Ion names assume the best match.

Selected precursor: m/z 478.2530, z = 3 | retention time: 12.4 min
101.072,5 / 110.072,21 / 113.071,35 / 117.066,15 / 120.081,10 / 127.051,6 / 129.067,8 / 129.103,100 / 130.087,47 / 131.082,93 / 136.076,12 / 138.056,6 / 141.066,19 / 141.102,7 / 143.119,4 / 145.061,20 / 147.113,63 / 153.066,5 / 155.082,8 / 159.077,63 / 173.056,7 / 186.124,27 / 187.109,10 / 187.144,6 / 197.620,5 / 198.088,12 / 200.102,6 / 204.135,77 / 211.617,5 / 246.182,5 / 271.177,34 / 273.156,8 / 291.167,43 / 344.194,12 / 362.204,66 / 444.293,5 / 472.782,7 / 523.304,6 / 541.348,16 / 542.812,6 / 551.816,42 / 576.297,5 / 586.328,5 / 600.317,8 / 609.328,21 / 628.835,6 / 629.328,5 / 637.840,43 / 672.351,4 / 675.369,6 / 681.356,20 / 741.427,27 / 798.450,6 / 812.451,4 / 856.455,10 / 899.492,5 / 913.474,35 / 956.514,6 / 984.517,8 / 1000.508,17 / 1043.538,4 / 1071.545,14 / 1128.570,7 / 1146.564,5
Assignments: 117.066 (int(SG-CO)), 127.051 (int(SG-H2O)), 129.103 (y(1)-H2O), 130.087 (y(1)-NH3), 131.082 (a(2)), 141.066 (b(2)-H2O), 145.061 (int(SG)), 147.113 (y(1)), 159.077 (b(2)), 173.056 (int(GN(deam))), 186.124 (y(2)-H2O), 187.109 (y(2)-NH3), 198.088 (b(3)-H2O), 204.135 (y(2)), 273.156 (y(3)-H2O), 291.167 (y(3)), 344.194 (y(4)-H2O), 362.204 (y(4)), 472.782 (y(9)^2), 523.304 (y(10)^2), 542.812 (y(11)-H2O^2), 551.816 (y(11)^2), 576.297 (y(6)), 609.328 (y(12)^2), 628.835 (y(13)-H2O^2), 629.328 (y(13)-NH3^2), 637.840 (y(13)^2), 672.351 (y(14)-H2O^2), 675.369 (y(7)), 681.356 (y(14)^2), 956.514 (b(10)), 1071.545 (b(11))
Possible peptides:
1) ASGN(deam)GTIRVVDASGK, very strong
Monoisotopic mass: 1431.7318 Da
Explained intensity: 72%
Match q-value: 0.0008
Protein match: Isocitrate dehydrogenase [NADP] (idh, A0A0K2G8E9)
Residues: 430-444

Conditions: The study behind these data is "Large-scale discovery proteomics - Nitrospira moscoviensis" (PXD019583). Species of origin: Nitrospira moscoviensis. Experimental condition: strain: M-1; genome: NZ_CP011801.1; material: cells; medium: NOB mineral salts medium with nitrite; setting: membrane bioreactor, steady state; extract: membrane protein fraction (DDM solubilised). Proteins were digested with trypsin. Measured on Q Exactive.